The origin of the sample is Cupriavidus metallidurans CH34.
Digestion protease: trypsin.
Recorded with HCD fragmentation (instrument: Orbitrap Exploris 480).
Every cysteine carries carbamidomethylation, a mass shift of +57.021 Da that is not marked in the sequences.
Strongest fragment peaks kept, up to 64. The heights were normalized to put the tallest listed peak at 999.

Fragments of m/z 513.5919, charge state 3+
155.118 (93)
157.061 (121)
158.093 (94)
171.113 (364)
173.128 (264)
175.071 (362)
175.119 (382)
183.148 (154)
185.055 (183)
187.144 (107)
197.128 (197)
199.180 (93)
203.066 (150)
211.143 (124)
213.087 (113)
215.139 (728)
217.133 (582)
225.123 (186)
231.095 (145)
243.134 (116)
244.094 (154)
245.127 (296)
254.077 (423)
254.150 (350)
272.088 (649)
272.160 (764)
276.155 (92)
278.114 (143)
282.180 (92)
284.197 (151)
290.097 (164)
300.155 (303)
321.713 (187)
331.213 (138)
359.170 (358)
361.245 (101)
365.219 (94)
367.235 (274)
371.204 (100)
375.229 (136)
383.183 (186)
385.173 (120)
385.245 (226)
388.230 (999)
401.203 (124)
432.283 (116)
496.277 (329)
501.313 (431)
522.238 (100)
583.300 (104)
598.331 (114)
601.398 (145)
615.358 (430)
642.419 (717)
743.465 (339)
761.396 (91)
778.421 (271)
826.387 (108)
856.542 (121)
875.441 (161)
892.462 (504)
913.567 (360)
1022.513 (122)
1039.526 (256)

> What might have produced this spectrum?
DSSIPFNYNLGGVR
Certainty: 0.99

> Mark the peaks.
y1-NH3	158.093
a2	175.071
y1	175.119
b2-H2O	185.055
b2	203.066
b3-H2O	272.088
b3	290.097
internal PFN	359.170
y4-NH3	371.204
b4-H2O	385.173
y4	388.230
y5	501.313
y6-NH3	598.331
y6	615.358
y7-NH3	761.396
y7	778.421
y8-NH3	875.441
y8	892.462
y9-NH3	1022.513
y9	1039.526

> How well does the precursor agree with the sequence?
The calculated m/z is 513.5914, so the error is +0.9 ppm.